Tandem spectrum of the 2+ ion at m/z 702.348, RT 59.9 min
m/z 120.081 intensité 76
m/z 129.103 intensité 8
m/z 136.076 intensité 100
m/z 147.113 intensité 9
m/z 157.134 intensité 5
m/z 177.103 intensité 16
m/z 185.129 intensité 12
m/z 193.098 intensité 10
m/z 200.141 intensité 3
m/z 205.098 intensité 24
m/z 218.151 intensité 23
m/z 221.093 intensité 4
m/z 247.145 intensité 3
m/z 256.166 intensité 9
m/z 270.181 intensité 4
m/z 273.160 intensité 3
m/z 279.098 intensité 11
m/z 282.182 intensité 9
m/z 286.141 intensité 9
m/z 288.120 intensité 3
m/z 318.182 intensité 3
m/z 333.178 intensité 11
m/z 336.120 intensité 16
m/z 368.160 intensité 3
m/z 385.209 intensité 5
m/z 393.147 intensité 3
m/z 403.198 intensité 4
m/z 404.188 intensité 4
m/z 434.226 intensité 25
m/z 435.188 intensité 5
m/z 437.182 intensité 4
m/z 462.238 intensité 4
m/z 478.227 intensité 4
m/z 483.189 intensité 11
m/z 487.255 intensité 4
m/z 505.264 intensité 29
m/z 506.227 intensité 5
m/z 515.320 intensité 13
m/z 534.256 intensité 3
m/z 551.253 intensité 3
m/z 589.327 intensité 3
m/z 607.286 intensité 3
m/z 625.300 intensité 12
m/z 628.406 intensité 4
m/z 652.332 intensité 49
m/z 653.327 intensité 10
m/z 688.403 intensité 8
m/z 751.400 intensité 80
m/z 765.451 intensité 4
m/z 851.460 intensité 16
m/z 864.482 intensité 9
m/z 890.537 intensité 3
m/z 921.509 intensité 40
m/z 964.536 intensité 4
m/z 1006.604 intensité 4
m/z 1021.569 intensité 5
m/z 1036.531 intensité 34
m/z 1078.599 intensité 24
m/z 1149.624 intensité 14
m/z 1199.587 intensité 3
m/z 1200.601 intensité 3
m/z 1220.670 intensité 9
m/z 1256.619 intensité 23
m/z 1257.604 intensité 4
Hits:
1. FGYDGIVFATDAK (0.99)
Modified residues: none | Elemental formula: C66H94N14O20 | Calculated mass: 1402.6769 Da | Explained intensity: 75% | Backbone bonds with an ion: 12 of 12 | Protein: Phosphate ABC transporter, phosphate-binding protein (BruAb1_2113, Q57AC5) | Species: Brucella abortus
Fragment matches: 147.113 = y1, 218.151 = y2, 333.178 = y3, 434.226 = y4, 505.264 = y5, 652.332 = y6, 751.400 = y7, 864.482 = y8, 921.509 = y9, 1036.531 = y10, 1199.587 = y11, 1256.619 = y12, 205.098 = b2, 368.160 = b3, 483.189 = b4, 129.103 = y1-H2O, 200.141 = y2-H2O, 487.255 = y5-H2O, 177.103 = a2, 193.098 = int GY-CO, 221.093 = int GY, 247.145 = int VF, 270.181 = int GIV, 279.098 = int YD, 286.141 = int DGI, 288.120 = int ATD, 318.182 = int VFA, 336.120 = int GYD, 385.209 = int DGIV, 435.188 = int FATD, 120.081 = Imm-F, 136.076 = Imm-Y
Another precursor seems to contribute: ALAAGGLYVLATER [z=2] - 185.129 = b2, 256.166 = b3, 589.327 = y5, 688.403 = y6, 851.460 = y7, 1021.569 = y9, 1149.624 = y11, 1220.670 = y12

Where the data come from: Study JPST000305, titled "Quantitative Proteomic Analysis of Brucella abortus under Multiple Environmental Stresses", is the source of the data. Origin (species): Brucella abortus. Recorded for this sample: strain: 104-M; material: cells. Proteolysis: trypsin. Instrument = Q Exactive.